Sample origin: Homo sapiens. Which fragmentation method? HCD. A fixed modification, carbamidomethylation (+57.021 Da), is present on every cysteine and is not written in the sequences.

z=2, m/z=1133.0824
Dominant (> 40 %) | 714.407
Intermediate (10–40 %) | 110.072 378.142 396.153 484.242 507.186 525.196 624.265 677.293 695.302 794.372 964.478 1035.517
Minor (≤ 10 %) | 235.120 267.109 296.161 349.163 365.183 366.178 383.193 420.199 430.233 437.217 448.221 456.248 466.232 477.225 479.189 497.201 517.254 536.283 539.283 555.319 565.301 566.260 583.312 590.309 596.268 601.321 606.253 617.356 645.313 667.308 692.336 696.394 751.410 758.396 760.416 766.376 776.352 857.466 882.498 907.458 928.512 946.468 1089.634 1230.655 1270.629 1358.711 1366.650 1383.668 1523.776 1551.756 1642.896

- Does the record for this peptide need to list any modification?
  The answer is no.

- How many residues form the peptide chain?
  Residues: 22.

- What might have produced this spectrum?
  EEHEVAVLGAPHNPAPPTSTVI
Certainty: 99%

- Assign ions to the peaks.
  617.356 -> y(6), 714.407 -> y(7), 882.498 -> y(9), 1230.655 -> y(12), 1358.711 -> y(14), 396.153 -> b(3), 525.196 -> b(4), 624.265 -> b(5), 695.302 -> b(6), 794.372 -> b(7), 907.458 -> b(8), 964.478 -> b(9), 1035.517 -> b(10), 1383.668 -> b(13), 692.336 -> b(13)++, 1551.756 -> b(15), 696.394 -> y(7)-H2O, 378.142 -> b(3)-H2O, 507.186 -> b(4)-H2O, 606.253 -> b(5)-H2O, 677.293 -> b(6)-H2O, 946.468 -> b(9)-H2O, 1366.650 -> b(13)-NH3, 497.201 -> a(4), 596.268 -> a(5), 667.308 -> a(6), 766.376 -> a(7), 1523.776 -> a(15), 235.120 -> internal PH, 267.109 -> internal EH, 296.161 -> internal PPT, 349.163 -> internal PHN, 366.178 -> internal HEV, 383.193 -> internal PPTS, 420.199 -> internal APHN, 437.217 -> internal HEVA, 484.242 -> internal PPTST, 517.254 -> internal PHNPA, 583.312 -> internal PPTSTV, 110.072 -> imm H

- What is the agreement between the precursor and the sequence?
  The mass error is +2.9 ppm, as the calculated m/z is 1133.0791.